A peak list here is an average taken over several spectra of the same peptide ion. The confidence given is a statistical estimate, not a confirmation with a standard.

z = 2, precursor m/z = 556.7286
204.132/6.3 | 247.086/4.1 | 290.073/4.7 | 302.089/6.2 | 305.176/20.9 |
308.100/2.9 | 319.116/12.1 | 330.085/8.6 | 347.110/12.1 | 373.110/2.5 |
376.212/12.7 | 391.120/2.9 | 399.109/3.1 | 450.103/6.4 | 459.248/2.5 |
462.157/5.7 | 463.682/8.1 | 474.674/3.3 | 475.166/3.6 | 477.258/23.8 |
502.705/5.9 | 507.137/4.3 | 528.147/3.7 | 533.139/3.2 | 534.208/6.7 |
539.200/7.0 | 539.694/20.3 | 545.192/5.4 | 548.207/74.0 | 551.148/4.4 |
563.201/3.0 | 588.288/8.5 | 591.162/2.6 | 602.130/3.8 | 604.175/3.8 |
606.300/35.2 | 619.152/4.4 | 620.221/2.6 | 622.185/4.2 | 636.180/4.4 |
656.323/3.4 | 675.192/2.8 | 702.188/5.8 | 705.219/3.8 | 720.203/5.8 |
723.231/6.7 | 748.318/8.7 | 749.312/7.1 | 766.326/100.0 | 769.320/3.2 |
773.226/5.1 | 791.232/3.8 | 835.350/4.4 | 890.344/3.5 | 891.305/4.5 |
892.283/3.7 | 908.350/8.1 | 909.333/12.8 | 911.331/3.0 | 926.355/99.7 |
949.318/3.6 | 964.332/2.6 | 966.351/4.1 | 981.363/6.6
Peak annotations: 204.132 = y2; 305.176 = y3; 376.212 = y4; 477.258 = y5; 606.300 = y6; 766.326 = y7; 926.355 = y8; 463.682 = y8^2; 347.110 = b2; 507.137 = b3; 636.180 = b4; 459.248 = y5-18; 588.288 = y6-18; 748.318 = y7-18; 908.350 = y8-18; 891.305 = b7-18; 319.116 = a2; 548.207 = precursor-17^2; 290.073 = int. C(+57.02)E; 373.110 = int. C(+57.02)ET-18; 391.120 = int. C(+57.02)ET; 450.103 = int. C(+57.02)C(+57.02)E; 462.157 = int. C(+57.02)ETA; 551.148 = int. C(+57.02)C(+57.02)ET; 749.312 = y7-18 isotope
What it could be:
1) WC(+57.02)C(+57.02)ETATGK, probability 99%
Mods: carbamidomethylation on C2 and carbamidomethylation on C3 | Monoisotopic mass: 1111.4427 Da | Backbone bonds with an ion: 7 of 8 | Residues whose order the peaks leave open: G8-K9

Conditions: Taxonomy: Zea mays. Fragmentation was done with CID.